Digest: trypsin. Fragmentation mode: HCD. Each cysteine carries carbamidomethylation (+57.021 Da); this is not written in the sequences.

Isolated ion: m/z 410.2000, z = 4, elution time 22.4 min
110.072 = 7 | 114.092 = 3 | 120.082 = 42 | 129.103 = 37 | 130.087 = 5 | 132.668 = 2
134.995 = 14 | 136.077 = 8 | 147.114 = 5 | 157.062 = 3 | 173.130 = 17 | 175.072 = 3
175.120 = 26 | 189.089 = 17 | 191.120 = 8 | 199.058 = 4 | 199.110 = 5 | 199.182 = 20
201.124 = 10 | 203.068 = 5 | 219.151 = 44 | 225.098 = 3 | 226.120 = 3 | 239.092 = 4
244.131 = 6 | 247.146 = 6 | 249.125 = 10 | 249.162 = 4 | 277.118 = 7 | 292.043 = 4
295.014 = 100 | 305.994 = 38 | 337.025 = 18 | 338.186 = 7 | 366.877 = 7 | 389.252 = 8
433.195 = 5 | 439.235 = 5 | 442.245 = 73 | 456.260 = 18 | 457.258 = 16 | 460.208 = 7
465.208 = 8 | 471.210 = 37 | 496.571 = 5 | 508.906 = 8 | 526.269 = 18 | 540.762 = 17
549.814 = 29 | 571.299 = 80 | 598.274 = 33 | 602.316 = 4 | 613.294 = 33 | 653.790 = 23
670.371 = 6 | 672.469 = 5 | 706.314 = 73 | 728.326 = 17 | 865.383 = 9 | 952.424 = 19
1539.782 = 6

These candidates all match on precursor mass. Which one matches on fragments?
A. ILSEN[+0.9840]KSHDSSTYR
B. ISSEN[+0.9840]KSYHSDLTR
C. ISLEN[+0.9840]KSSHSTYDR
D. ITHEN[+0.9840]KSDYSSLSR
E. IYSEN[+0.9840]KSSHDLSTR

Final answer: A, ILSEN[+0.9840]KSHDSSTYR. Matched b and y ions by option: 14 for A, 4 for B, 8 for C, 2 for D and 2 for E.

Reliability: 0.90
Peak labels:
706.314	y12 2+
471.210	y12 3+
598.274	y10 2+
613.294	y5
175.120	y1
653.790	y11-H2O 2+
199.182	a2
952.424	y8
526.269	y4
728.326	y6
540.762	y9 2+
865.383	y7
136.077	imm(Y)
508.906	y13 3+
338.186	y2
460.208	internal SEN[+0.9840]K
110.072	imm(H)
439.235	y3
433.195	y7 2+